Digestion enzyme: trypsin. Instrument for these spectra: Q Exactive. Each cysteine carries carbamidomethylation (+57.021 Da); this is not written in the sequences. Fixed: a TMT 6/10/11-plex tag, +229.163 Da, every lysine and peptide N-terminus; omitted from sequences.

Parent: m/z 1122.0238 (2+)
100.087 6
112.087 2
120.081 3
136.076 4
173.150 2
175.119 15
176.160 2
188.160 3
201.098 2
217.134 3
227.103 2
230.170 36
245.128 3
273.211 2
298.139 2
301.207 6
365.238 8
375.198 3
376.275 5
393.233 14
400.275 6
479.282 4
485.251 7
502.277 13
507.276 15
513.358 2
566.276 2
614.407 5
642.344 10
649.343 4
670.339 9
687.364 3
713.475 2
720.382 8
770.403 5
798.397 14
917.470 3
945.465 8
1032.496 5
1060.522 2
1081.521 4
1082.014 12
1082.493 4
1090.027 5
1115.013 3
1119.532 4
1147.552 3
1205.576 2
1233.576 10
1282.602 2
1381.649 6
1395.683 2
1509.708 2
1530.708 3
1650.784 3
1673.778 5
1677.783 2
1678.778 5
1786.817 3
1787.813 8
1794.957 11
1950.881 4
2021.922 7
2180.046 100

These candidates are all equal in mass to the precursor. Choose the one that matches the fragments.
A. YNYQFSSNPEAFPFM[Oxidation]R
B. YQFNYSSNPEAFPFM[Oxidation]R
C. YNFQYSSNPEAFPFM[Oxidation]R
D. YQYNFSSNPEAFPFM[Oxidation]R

Choose A, YNYQFSSNPEAFPFM[Oxidation]R.

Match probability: 0.99
Peak annotations:
175.119  y1
566.276  y4
393.233  b1
507.276  b2
670.339  b3
798.397  b4
945.465  b5
1032.496  b6
1119.532  b7
1233.576  b8
1530.708  b11
1677.783  b12
502.277  y4-CH4SO
649.343  y5-CH4SO
720.382  y6-CH4SO
1060.522  y9-CH4SO
1147.552  y10-CH4SO
1381.649  y12-CH4SO
1509.708  y13-CH4SO
1786.817  y15-CH4SO
365.238  a1
479.282  a2
642.344  a3
770.403  a4
917.470  a5
1205.576  a8
1090.027  prec-CH4SO++
298.139  int(PEA)
112.087  immonium R-NH3
120.081  immonium F
136.076  immonium Y
230.170  cleaved tag